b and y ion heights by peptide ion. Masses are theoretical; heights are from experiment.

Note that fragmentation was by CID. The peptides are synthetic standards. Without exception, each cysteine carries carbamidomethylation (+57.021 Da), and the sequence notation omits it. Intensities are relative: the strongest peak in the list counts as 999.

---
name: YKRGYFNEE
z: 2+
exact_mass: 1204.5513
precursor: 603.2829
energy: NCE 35
peak_mz: [529.756, 521.751, 815.420, 929.463, 465.235, 668.352, 914.400, 448.267, 391.146, 408.214, 1058.505, 538.214, 277.103, 292.166, 1042.495, 505.288, 758.299]
rel: [999, 390, 340, 270, 200, 180, 170, 110, 80, 70, 60, 40, 30, 30, 30, 20, 20]
ion: ["b8++", "y8++", "b6", "b7", "b7++", "b5", "y7", "b3", "y3", "b6++", "b8", "y4", "y2", "b2", "y8", "b4", "y6"]

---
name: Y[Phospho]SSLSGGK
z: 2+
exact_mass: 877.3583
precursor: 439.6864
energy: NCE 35
peak_mz: [548.304, 418.101, 348.188, 331.069, 261.156, 531.185, 461.272, 174.598, 635.336, 618.217, 147.113, 318.172, 204.134, 675.239, 732.260, 274.656, 231.140]
rel: [999, 739, 669, 599, 330, 190, 180, 160, 130, 100, 50, 50, 40, 40, 40, 20, 10]
ion: ["y6", "b3", "y4", "b2", "y3", "b4", "y5", "y4++", "y7", "b5", "y1", "y7++", "y2", "b6", "b7", "y6++", "y5++"]

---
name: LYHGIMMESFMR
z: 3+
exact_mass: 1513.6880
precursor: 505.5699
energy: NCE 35
peak_mz: [488.225, 540.260, 669.302, 400.675, 715.360, 453.228, 227.118, 423.704, 531.741, 306.159, 358.183, 800.343, 466.195, 584.319, 846.400, 670.795, 175.119, 270.634, 605.275, 414.214, 471.235, 522.737, 619.778, 975.443, 277.155, 335.155, 701.309]
rel: [999, 999, 615, 487, 435, 410, 256, 256, 256, 230, 230, 230, 179, 179, 179, 154, 128, 128, 128, 102, 77, 77, 77, 77, 51, 51, 26]
ion: ["b8++", "y4", "y5", "y6++", "b6", "y3", "y3++", "b7++", "b9++", "y2", "b6++", "y6", "y7++", "b5", "b7", "b11++", "y1", "y4++", "b10++", "b3", "b4", "y8++", "y10++", "b8", "b2", "y5++", "y11++"]

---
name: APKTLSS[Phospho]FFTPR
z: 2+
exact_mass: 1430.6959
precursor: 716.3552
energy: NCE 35
peak_mz: [667.356, 632.310, 373.219, 272.172, 580.773, 680.837, 1059.491, 1135.518, 297.192, 511.324, 520.288, 1160.539, 598.356, 912.423, 921.387]
rel: [999, 190, 40, 30, 30, 30, 30, 30, 20, 20, 20, 20, 10, 10, 10]
ion: ["y5", "y10++", "y3", "y2", "b10++", "y11++", "b9", "y9", "b3", "b5", "y4", "b10", "b6", "b8", "y7"]

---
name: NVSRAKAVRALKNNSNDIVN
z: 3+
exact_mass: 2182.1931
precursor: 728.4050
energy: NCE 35
peak_mz: [679.363, 920.001, 976.543, 647.907, 583.859, 1026.077, 761.950, 862.487, 704.928, 491.799, 863.982, 805.466, 527.317, 1017.496, 656.384, 661.315, 982.590, 232.129, 528.289, 775.358, 889.401]
rel: [999, 633, 563, 310, 253, 253, 169, 155, 141, 84, 84, 70, 42, 42, 28, 28, 28, 14, 14, 14, 14]
ion: ["y12++", "b17++", "b18++", "b12++", "b11++", "b19++", "b14++", "b16++", "b13++", "b9++", "y16++", "b15++", "b10++", "y9", "b6", "y6", "b9", "y2", "b5", "y7", "y8"]

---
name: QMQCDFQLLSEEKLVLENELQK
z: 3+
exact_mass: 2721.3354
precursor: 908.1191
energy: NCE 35
peak_mz: [1168.096, 873.468, 779.920, 1232.125, 1030.567, 875.911, 836.462, 893.004, 1085.620, 972.536, 760.384, 1088.081, 631.341, 957.033, 607.361, 1297.646, 810.291, 1224.593, 671.882, 1288.622, 736.404, 1103.530, 819.369, 1046.508, 388.255, 1213.715, 517.298, 543.314, 663.223, 938.349, 1164.518, 437.237, 486.772, 925.445, 1051.434, 1251.550, 548.196, 981.987, 1342.758, 1380.592, 1509.635, 1558.832, 275.171, 380.695, 1471.800]
rel: [999, 859, 739, 639, 629, 500, 470, 470, 410, 400, 340, 330, 250, 230, 150, 150, 140, 140, 110, 110, 100, 100, 90, 90, 80, 70, 60, 60, 50, 50, 50, 40, 40, 40, 40, 40, 30, 30, 30, 30, 30, 30, 20, 20, 20]
ion: ["y19++", "y7", "y13++", "y20++", "y17++", "b14++", "y14++", "y15++", "y9", "y8", "y6", "y18++", "y5", "y16++", "y10++", "y21++", "b6", "b20++", "y11++", "b21++", "y12++", "b18++", "b13++", "b17++", "y3", "y10", "y4", "y9++", "b5", "b7", "b9", "y7++", "y8++", "b15++", "b8", "b10", "b4", "b16++", "y11", "b11", "b12", "y13", "y2", "y6++", "y12"]

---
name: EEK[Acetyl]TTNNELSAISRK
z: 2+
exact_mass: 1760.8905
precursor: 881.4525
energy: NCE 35
peak_mz: [752.410, 661.399, 1232.659, 1333.707, 774.483, 816.931, 1131.612, 390.246, 1017.569, 574.367, 503.330, 903.526, 859.379, 667.357, 808.400, 429.198, 616.833, 1615.792, 988.422, 1188.538, 1372.659, 730.349, 1101.506, 303.214, 530.246, 745.336, 1259.575, 1503.812, 430.193, 494.715, 551.257, 566.309, 631.293]
rel: [999, 609, 549, 519, 430, 430, 420, 330, 330, 260, 230, 220, 190, 170, 150, 140, 80, 70, 50, 50, 50, 40, 40, 30, 30, 30, 30, 30, 20, 20, 20, 20, 20]
ion: ["y13++", "y6", "y11", "y12", "y7", "y14++", "y10", "y3", "y9", "y5", "y4", "y8", "b7", "y12++", "b14++", "b3", "y11++", "b14", "b8", "b10", "b12", "b13++", "b9", "y2", "b4", "b6", "b11", "y13", "b7++", "b8++", "b9++", "y10++", "b5"]

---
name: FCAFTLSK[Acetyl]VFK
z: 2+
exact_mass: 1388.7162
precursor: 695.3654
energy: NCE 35
peak_mz: [1082.625, 1011.587, 864.519, 650.387, 308.106, 379.143, 763.471, 1243.618, 526.212, 563.355, 621.831, 627.260, 294.181, 1096.550, 1242.655, 393.250, 740.344, 827.376, 997.481, 506.297, 548.778, 499.244, 541.816, 432.763]
rel: [999, 669, 599, 500, 310, 300, 260, 180, 170, 160, 160, 120, 110, 110, 110, 100, 100, 50, 50, 30, 30, 20, 20, 10]
ion: ["y9", "y8", "y7", "y5", "b2", "b3", "y6", "b10", "b4", "y4", "y10++", "b5", "y2", "b9", "y10", "y3", "b6", "b7", "b8", "y8++", "b9++", "b8++", "y9++", "y7++"]

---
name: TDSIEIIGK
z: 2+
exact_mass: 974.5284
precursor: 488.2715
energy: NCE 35
peak_mz: [759.461, 217.082, 559.345, 204.134, 672.429, 317.218, 772.409, 430.302, 417.198, 304.114, 659.325, 546.241, 380.234, 874.488, 829.430, 280.176]
rel: [999, 380, 380, 190, 140, 110, 110, 100, 80, 60, 50, 40, 30, 30, 20, 10]
ion: ["y7", "b2", "y5", "y2", "y6", "y3", "b7", "y4", "b4", "b3", "b6", "b5", "y7++", "y8", "b8", "y5++"]

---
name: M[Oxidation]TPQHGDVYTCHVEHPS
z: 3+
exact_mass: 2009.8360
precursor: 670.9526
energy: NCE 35
peak_mz: [882.377, 904.878, 614.774, 836.348, 769.328, 783.309, 771.827, 203.103, 865.362, 568.273, 565.240, 705.331, 722.293, 483.709, 700.799, 966.410, 249.090, 469.204, 433.185, 573.748, 611.261, 340.162, 353.169, 1045.441, 1129.473, 523.224, 833.357, 932.408, 953.404, 1306.519, 235.106, 474.202, 1146.488]
rel: [999, 949, 260, 220, 200, 170, 140, 120, 110, 90, 80, 80, 80, 70, 70, 70, 60, 60, 40, 40, 40, 30, 30, 30, 30, 20, 20, 20, 20, 20, 10, 10, 10]
ion: ["b8", "b15++", "y10++", "b14++", "y13++", "b7", "b13++", "y2", "y7", "y5", "y9++", "y6", "b12++", "y8++", "y12++", "y8", "b2", "y4", "y7++", "b10++", "b5", "y3", "y6++", "b9", "y9", "b9++", "y14++", "y16++", "b16++", "b11", "y4++", "b4", "b10"]

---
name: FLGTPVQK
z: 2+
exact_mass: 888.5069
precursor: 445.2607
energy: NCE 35
peak_mz: [629.362, 261.160, 471.293, 419.229, 147.113, 516.282, 742.446, 743.409, 318.181, 572.340, 371.727]
rel: [999, 340, 90, 60, 30, 30, 30, 30, 20, 20, 10]
ion: ["y6", "b2", "y4", "b4", "y1", "b5", "y7", "b7", "b3", "y5", "y7++"]

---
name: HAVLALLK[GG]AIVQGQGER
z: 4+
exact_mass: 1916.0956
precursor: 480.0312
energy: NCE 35
peak_mz: [600.328, 387.199, 605.377, 572.864, 546.263, 656.870, 457.954, 492.293, 718.461, 337.664, 359.734, 438.249, 622.398, 443.741, 361.183, 674.322, 415.268, 421.256, 516.322, 686.427, 273.635, 303.192, 400.555, 489.242, 713.412, 519.647, 773.390, 175.119, 245.124, 304.162, 308.172, 382.245, 499.623, 714.938, 209.103, 211.132, 246.650, 320.871, 538.654, 570.340, 581.669, 594.019, 748.931]
rel: [999, 549, 509, 380, 350, 350, 340, 310, 290, 230, 190, 190, 190, 180, 170, 130, 120, 90, 70, 70, 60, 60, 60, 60, 50, 40, 40, 30, 20, 20, 20, 20, 20, 20, 10, 10, 10, 10, 10, 10, 10, 10, 10]
ion: ["y10++", "y7++", "b6", "b10++", "y5", "y11++", "b12+++", "b5", "b7", "y6++", "b7++", "y11+++", "b11++", "y8++", "y3", "y6", "b11+++", "b4", "b9++", "b12++", "y5++", "b6++", "y10+++", "y4", "y12++", "b14+++", "y7", "y1", "y4++", "y2", "b3", "b10+++", "y13+++", "b13++", "b2", "b4++", "b5++", "b8+++", "b15+++", "y15+++", "b16+++", "y16+++", "y13++"]

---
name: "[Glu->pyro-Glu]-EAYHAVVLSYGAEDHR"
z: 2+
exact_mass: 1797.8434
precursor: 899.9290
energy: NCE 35
peak_mz: [653.304, 934.401, 1047.485, 1146.554, 752.373, 554.236, 312.178, 483.199, 1487.680, 865.457, 1245.622, 684.306, 847.369, 1316.659, 727.363, 952.489, 556.247, 627.284, 1372.653, 1172.573, 1243.611, 427.205, 1624.739, 808.894, 686.830, 844.413, 623.315, 658.833, 1115.552]
rel: [999, 989, 979, 969, 929, 859, 599, 539, 480, 470, 470, 380, 350, 280, 110, 90, 80, 80, 70, 60, 60, 50, 50, 40, 30, 30, 20, 20, 20]
ion: ["b6", "y8", "y9", "y10", "b7", "b5", "y2", "b4", "b14", "b8", "y11", "y6", "y7", "y12", "y13++", "b9", "y4", "y5", "b13", "b11", "b12", "y3", "b15", "y14++", "b13++", "y15++", "y11++", "y12++", "b10"]